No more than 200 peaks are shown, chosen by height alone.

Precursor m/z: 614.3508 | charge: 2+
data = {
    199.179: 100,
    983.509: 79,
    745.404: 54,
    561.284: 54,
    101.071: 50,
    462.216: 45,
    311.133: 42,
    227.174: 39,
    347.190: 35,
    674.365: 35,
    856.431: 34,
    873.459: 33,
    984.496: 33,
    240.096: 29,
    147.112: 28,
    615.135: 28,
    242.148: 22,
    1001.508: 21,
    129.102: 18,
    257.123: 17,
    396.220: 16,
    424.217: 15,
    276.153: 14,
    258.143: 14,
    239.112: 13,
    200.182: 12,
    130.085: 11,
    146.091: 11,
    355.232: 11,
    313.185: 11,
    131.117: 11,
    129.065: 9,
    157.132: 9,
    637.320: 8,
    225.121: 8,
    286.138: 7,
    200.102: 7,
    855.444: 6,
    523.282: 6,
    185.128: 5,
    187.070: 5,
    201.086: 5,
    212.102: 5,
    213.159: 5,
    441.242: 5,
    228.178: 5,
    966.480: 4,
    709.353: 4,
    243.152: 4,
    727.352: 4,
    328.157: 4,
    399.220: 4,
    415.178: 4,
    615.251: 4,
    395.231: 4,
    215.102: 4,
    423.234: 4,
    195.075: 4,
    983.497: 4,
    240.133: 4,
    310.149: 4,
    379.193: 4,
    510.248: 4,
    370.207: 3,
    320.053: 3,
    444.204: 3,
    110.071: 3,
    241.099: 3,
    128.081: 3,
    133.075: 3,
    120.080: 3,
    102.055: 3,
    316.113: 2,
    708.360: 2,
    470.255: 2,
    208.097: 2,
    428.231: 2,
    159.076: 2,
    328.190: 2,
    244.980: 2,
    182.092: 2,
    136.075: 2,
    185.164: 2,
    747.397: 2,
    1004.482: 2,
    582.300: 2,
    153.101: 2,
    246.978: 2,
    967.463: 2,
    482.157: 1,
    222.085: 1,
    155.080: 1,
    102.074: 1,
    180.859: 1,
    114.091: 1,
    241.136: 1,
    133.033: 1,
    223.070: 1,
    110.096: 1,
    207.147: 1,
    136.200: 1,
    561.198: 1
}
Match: ILQQAVAEVEK
Probability: 99%
PTMs: none
Precursor mass error: -0.0 ppm
Intensity explained: 56%
Bonds covered: 6 of 10
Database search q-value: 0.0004
From protein: ATP synthase subunit 4 (DASC09_008300, A0AAV5QEX5)
Measured neutral mass: 1226.687 Da
Order taken from the database: V6-V9
Annotation: 147.112 [y(1)], 276.153 [y(2)], 674.365 [y(6)], 745.404 [y(7)], 873.459 [y(8)], 227.174 [b(2)], 355.232 [b(3)], 129.102 [y(1)-H2O], 130.085 [y(1)-NH3], 258.143 [y(2)-H2O], 855.444 [y(8)-H2O], 856.431 [y(8)-NH3], 428.231 [y(8)-H2O++], 983.509 [y(9)-H2O], 984.496 [y(9)-NH3], 199.179 [a(2)], 200.102 [int(QA)], 201.086 [int(AE)], 242.148 [int(LQ)], 257.123 [int(QQ)], 328.157 [int(QQA)], 370.207 [int(LQQ)], 399.220 [int(VAEV)], 441.242 [int(LQQA)], 101.071 [immonium Q], 102.055 [immonium E], 102.074 [immonium Q isotope], 200.182 [a(2) isotope], 228.178 [b(2) isotope], 243.152 [int(LQ) isotope]

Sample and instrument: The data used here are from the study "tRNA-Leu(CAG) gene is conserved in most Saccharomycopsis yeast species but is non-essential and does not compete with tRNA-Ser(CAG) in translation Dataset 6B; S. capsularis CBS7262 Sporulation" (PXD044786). Derived from Saccharomycopsis capsularis. The sample: strain: CBS7262; material: cells; treatment: sporulation conditions; medium: YM agar; time: 24 days at 25°C. The sample was digested using trypsin. Measurements were performed with Q Exactive as the instrument. The software merged each recognised isotope cluster into one peak at charge 1.